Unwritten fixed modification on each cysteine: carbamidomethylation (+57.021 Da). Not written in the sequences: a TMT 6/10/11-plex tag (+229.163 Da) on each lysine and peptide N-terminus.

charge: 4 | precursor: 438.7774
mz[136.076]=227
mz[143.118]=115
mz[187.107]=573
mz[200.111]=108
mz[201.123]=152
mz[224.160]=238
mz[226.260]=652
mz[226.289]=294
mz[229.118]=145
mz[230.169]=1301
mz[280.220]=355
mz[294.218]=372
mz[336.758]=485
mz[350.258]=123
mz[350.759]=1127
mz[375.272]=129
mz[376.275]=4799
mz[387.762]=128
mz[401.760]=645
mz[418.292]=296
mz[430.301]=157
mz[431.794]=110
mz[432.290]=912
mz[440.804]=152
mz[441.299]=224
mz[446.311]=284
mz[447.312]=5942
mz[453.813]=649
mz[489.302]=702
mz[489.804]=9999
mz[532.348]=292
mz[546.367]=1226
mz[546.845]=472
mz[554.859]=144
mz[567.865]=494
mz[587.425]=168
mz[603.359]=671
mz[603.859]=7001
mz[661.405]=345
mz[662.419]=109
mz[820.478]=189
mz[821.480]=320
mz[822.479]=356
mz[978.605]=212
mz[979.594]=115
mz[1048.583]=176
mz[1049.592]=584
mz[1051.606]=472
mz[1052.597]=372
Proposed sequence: KLYDIDVAK
Confidence: high
Molecular formula: C73[13C]12H141N14[15N]3O21; Mass error: +0.2 ppm; Intensity explained: 73%; Backbone bonds with an ion: 8 of 8; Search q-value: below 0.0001; Protein match: Large ribosomal subunit protein uL23 (RPL23A, P62750); Location: 115-123; Protein's organism: Homo sapiens
Interpreted peaks: y1 376.275, y2 447.312, y2++ 224.160, y4 661.405, b1 587.425, b1++ 294.218, b2++ 350.759, b3++ 432.290, b4 978.605, b4++ 489.804, b6++ 603.859, internal DI-CO 201.123, internal DI 229.118, imm(Y) 136.076, intact tag 230.169

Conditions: Species of origin: Homo sapiens. Sample conditions: strain: SaOS-2; material: osteosarcoma cells; tmt mix: MST4 overexpression and empty vector control, three replicates each. The peptides come from proteins digested with trypsin. Mass spectrometer: Orbitrap Fusion. Fragmentation method: HCD.